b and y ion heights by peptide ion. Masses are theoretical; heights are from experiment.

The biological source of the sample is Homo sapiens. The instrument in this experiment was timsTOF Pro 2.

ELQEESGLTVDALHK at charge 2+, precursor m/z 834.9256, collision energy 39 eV
243.134 | 30 "b2";
284.172 | 34 "y2";
371.193 | 6 "b3";
397.256 | 6 "y3";
468.293 | 35 "y4";
500.235 | 38 "b4";
583.320 | 100 "y5";
629.278 | 48 "b5";
682.388 | 26 "y6";
716.310 | 38 "b6";
773.331 | 25 "b7";
783.436 | 41 "y7";
886.415 | 22 "b8";
896.520 | 23 "y8";
953.541 | 56 "y9";
987.463 | 5 "b9";
1040.573 | 52 "y10";
1169.616 | 32 "y11";
1201.558 | 27 "b11";
1298.659 | 20 "y12";
1385.679 | 29 "b13";
1426.717 | 11 "y13";
1522.738 | 5 "b14"

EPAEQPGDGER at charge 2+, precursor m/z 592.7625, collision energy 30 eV
361.183 | 4 "y3";
427.182 | 6 "b4";
476.210 | 6 "y4";
533.231 | 3 "y5";
555.241 | 4 "b5";
630.284 | 100 "y6";
652.294 | 3 "b6";
709.315 | 2 "b7";
758.343 | 8 "y7";
824.342 | 5 "b8";
887.385 | 5 "y8";
958.422 | 8 "y9";
1010.406 | 1 "b10";
1055.475 | 2 "y10"

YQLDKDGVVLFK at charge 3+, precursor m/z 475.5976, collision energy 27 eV
253.670 | 22 "y4²⁺";
292.129 | 17 "b2";
294.181 | 34 "y2";
382.185 | 8 "b6²⁺";
407.265 | 32 "y3";
453.276 | 30 "y8²⁺";
506.334 | 53 "y4";
509.764 | 14 "b9²⁺";
510.790 | 24 "y9²⁺";
520.240 | 42 "b4";
566.306 | 15 "b10²⁺";
567.332 | 100 "y10²⁺";
605.402 | 16 "y5";
631.361 | 39 "y11²⁺";
648.335 | 18 "b5";
662.424 | 45 "y6";
763.362 | 22 "b6";
777.451 | 5 "y7";
820.384 | 13 "b7";
905.545 | 14 "y8";
919.452 | 15 "b8";
1018.520 | 7 "b9";
1020.572 | 25 "y9";
1131.604 | 11 "b10";
1133.656 | 3 "y10"

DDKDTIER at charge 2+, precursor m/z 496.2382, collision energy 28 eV
231.061 | 5 "b2";
304.162 | 9 "y2";
359.156 | 25 "b3";
417.246 | 29 "y3";
474.183 | 23 "b4";
518.293 | 27 "y4";
575.231 | 10 "b5";
633.320 | 100 "y5";
688.315 | 7 "b6";
761.415 | 32 "y6";
817.357 | 2 "b7";
876.442 | 4 "y7"

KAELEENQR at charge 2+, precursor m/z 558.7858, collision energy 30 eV
329.182 | 35 "b3";
417.220 | 57 "y3";
442.266 | 15 "b4";
546.263 | 47 "y4";
571.309 | 32 "b5";
675.306 | 50 "y5";
700.351 | 35 "b6";
788.390 | 51 "y6";
814.394 | 34 "b7";
917.432 | 60 "y7";
942.453 | 7 "b8";
988.469 | 100 "y8"

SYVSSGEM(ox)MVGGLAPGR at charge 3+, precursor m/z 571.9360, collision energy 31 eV
251.103 | 24 "b2";
329.193 | 40 "y3";
350.171 | 18 "b3";
400.230 | 37 "y4";
437.203 | 14 "b4";
502.754 | 14 "y10²⁺";
513.314 | 14 "y5";
524.235 | 6 "b5";
567.276 | 18 "y11²⁺";
570.336 | 23 "y6";
581.257 | 16 "b6";
627.357 | 100 "y7";
682.818 | 19 "y14²⁺";
710.299 | 23 "b7";
726.426 | 33 "y8";
732.353 | 26 "y15²⁺";
857.335 | 12 "b8";
857.466 | 19 "y9";
988.375 | 9 "b9";
1004.502 | 18 "y10";
1144.465 | 3 "b11";
1201.486 | 5 "b12";
1277.598 | 14 "y13"

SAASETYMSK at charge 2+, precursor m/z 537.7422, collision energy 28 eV
230.114 | 16 "b3";
234.145 | 13 "y2";
317.146 | 10 "b4";
365.185 | 13 "y3";
446.188 | 18 "b5";
528.249 | 12 "y4";
547.236 | 10 "b6";
629.296 | 62 "y5";
710.299 | 9 "b7";
758.339 | 57 "y6";
841.340 | 5 "b8";
845.371 | 100 "y7";
916.408 | 80 "y8";
928.372 | 14 "b9";
987.445 | 14 "y9"